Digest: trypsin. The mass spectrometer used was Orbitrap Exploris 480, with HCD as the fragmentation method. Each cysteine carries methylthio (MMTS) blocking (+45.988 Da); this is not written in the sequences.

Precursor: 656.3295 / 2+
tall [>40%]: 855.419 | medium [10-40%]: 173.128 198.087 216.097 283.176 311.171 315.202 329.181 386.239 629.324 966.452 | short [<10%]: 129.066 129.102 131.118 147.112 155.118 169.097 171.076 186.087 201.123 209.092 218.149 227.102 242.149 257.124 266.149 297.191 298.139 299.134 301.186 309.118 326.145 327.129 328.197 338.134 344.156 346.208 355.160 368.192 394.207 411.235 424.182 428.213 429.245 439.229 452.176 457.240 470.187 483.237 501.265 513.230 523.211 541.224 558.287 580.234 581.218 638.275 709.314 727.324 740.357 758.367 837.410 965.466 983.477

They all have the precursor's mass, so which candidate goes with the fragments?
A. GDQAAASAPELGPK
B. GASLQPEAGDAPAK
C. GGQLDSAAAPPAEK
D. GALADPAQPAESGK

B fits best. Number of matched b and y ions: 2 for A, 15 for B, 2 for C and 5 for D.

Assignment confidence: 0.99
Peak identities: 129.07 -> b2; 129.10 -> y1-H2O; 147.11 -> y1; 169.10 -> int AP; 198.09 -> b3-H2O; 201.12 -> y2-NH3; 209.09 -> int PE-H2O; 216.10 -> b3; 218.15 -> y2; 227.10 -> int PE; 242.15 -> int LQ; 297.19 -> y3-H2O; 298.14 -> int PEA; 301.19 -> a4; 311.17 -> b4-H2O; 315.20 -> y3; 329.18 -> b4; 355.16 -> int QPE; 386.24 -> y4; 428.21 -> y9++; 429.25 -> a5; 439.23 -> b5-H2O; 457.24 -> b5; 470.19 -> int PEAGD; 483.24 -> y10-H2O++; 501.27 -> y5; 541.22 -> int PEAGDA; 558.29 -> y6; 629.32 -> y7; 740.36 -> y8-H2O; 758.37 -> y8; 837.41 -> y9-H2O; 855.42 -> y9; 965.47 -> y10-H2O; 966.45 -> y10-NH3; 983.48 -> y10